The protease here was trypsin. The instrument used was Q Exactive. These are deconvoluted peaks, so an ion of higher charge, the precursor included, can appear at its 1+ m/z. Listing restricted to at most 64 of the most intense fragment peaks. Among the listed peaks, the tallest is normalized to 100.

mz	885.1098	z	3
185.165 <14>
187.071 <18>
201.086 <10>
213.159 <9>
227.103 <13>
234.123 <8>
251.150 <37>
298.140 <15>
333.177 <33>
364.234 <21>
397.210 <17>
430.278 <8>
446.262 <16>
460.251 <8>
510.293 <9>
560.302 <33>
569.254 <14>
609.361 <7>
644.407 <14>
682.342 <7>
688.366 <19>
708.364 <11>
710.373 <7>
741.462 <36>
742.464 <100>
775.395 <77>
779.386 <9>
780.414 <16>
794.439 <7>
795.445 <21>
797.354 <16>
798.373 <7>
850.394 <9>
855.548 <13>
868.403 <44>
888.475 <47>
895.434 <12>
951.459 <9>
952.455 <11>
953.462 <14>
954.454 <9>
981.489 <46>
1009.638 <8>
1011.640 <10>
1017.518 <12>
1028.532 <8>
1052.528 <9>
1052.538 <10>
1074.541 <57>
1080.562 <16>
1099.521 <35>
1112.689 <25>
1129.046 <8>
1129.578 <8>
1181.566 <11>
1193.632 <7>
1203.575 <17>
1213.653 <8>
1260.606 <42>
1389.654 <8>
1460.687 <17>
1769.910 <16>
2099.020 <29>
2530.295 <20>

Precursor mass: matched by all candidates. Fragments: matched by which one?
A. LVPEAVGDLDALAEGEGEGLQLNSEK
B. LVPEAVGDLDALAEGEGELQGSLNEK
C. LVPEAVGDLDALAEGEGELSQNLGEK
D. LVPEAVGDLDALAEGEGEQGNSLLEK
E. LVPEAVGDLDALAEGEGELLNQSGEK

C - LVPEAVGDLDALAEGEGELSQNLGEK.

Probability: 0.99
Ion assignments: a2 = 185.165, b2 = 213.159, PEA internal = 298.140, y3 = 333.177, VPEA internal = 397.210, y4 = 446.262, b5 = 510.293, y5 = 560.302, PEAVGD internal = 569.254, b6 = 609.361, y6 = 688.366, y7 = 775.395, y8 = 888.475, y9 = 1017.518, y10 = 1074.541, b11 = 1080.562, y22-NH3²⁺ = 1099.521, b12 = 1193.632, y11 = 1203.575, y12 = 1260.606, y13 = 1389.654, y14 = 1460.687